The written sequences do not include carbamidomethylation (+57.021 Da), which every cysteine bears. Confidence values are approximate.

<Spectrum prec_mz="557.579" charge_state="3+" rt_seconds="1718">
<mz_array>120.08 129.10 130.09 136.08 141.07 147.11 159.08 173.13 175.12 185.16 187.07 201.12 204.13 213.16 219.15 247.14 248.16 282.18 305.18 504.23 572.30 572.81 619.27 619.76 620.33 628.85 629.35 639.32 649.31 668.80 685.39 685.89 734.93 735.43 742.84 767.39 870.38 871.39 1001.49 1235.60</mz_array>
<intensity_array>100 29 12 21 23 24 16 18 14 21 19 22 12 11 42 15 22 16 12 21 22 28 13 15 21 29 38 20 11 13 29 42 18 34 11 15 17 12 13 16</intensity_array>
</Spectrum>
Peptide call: ADFVACHCAPYMTK
How sure: 99%
PTMs: only the fixed ones | Formula: C72H107N19O21S3 | Theoretical neutral mass: 1669.7051 Da | Share of listed intensity explained: 37% | Cleavages seen: 7 of 13 | From protein: Pyruvate:ferredoxin oxidoreductase (nifJ, B0MBA7) | Protein positions: 480-493 | Organism: Anaerostipes caccae
Annotation:
120.08 → F immonium
129.10 → y_1-H2O+
130.09 → y_1-NH3+
136.08 → Y immonium
147.11 → y_1+
159.08 → a_2+
187.07 → b_2+
248.16 → y_2+
504.23 → y_8++
619.76 → y_10++
639.32 → y_5+
742.84 → y_12++
870.38 → y_7+

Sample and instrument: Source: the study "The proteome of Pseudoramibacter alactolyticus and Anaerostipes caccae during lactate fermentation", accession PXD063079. The study covers Anaerostipes caccae and Pseudoramibacter alactolyticus. The sample: material: cells; time: mid-exponential phase. Digestion protease: trypsin. The instrument was Q Exactive, and the fragmentation method was HCD.